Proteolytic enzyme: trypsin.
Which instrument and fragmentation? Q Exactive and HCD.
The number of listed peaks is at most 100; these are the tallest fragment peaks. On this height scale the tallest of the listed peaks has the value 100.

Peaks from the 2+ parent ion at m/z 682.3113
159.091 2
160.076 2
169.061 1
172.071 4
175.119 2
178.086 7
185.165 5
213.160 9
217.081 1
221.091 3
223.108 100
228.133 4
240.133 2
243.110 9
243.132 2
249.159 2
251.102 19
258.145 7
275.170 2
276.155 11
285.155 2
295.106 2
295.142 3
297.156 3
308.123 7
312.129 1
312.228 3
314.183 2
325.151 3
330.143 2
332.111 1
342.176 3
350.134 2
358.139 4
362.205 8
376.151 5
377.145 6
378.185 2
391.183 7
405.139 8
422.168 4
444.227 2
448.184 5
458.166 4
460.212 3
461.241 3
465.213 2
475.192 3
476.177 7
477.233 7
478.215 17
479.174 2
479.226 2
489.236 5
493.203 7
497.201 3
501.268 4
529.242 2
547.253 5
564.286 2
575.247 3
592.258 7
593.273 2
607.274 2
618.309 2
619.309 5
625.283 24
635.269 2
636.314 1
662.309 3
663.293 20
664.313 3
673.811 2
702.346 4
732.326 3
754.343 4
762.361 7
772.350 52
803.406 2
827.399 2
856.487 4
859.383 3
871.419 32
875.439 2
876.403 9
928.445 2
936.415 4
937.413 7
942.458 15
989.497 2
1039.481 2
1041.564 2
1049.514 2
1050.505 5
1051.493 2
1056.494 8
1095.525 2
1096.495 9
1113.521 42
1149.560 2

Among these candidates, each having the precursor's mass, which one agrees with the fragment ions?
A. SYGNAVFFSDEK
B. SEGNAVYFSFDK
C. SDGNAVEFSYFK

SYGNAVFFSDEK, choice A. Count the b and y ions that match: 13 for A, 1 for B and 0 for C.

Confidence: almost certain
Marked peaks: 223.108 a2, 772.350 y6, 1113.521 y10, 871.419 y7, 625.283 y5, 251.102 b2, 478.215 y4, 942.458 y8, 276.155 y2, 1096.495 y10-NH3, 243.110 int. GNA, 1056.494 y9, 405.139 b4-NH3, 258.145 y2-H2O, 308.123 b3, 391.183 y3, 476.177 b5-NH3, 493.203 b5, 754.343 y6-H2O, 172.071 int. GN, 422.168 b4, 342.176 int. GNAV, 295.142 int. FF, 575.247 b6-NH3, 221.091 int. YG, 475.192 b5-H2O, 497.201 int. FFSD, 607.274 y5-H2O, 350.134 int. FSD, 479.174 int. FSDE, 285.155 int. NAV, 1039.481 y9-NH3, 332.111 int. SDE